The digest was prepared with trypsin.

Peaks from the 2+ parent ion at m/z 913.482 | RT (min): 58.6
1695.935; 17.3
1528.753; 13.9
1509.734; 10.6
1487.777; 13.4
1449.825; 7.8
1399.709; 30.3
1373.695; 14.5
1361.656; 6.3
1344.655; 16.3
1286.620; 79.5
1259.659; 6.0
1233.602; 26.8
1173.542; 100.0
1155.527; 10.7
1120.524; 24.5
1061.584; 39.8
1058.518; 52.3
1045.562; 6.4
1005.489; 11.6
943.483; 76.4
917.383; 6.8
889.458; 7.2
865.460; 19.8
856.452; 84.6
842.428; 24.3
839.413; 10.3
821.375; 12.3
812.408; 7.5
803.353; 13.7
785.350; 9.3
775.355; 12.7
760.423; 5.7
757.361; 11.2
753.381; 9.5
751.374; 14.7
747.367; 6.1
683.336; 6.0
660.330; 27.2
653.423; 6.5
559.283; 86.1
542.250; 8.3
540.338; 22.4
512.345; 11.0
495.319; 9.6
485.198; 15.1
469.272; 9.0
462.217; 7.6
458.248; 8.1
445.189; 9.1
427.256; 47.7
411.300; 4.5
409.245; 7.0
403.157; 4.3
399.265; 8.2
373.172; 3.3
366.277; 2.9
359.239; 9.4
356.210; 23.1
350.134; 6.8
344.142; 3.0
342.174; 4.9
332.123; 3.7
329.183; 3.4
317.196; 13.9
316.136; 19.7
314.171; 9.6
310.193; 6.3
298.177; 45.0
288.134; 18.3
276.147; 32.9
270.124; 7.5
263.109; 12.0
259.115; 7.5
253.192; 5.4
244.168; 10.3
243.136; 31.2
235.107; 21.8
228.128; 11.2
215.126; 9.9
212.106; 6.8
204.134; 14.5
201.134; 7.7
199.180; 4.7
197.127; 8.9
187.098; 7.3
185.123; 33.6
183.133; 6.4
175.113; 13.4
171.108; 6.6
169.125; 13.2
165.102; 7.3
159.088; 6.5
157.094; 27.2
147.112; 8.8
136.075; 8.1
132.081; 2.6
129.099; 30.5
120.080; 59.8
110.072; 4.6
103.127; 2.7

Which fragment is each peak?
y5+ (559.283), y6+ (660.330), y8+ (856.452), y9+ (943.483), y10+ (1058.518), y11+ (1173.542), y12+ (1286.620), y13+ (1399.709), y14+ (1528.753), b4+ (427.256), b5+ (540.338), b6+ (653.423), y5-NH3+ (542.250), y11-H2O+ (1155.527), y15-H2O++ (812.408), b4-H2O+ (409.245), b8-H2O+ (865.460), a5+ (512.345), internal-PV (197.127), internal-LE (243.136), internal-PVT (298.177), internal-LDD (344.142)

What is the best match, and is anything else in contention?
  ALLELLDDSPVTPGETR | 99%

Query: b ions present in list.
b4, b5 and b6.

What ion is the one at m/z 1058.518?
m/z 1058.518: y10+, the last 10 residues (DSPVTPGETR), charge 1+.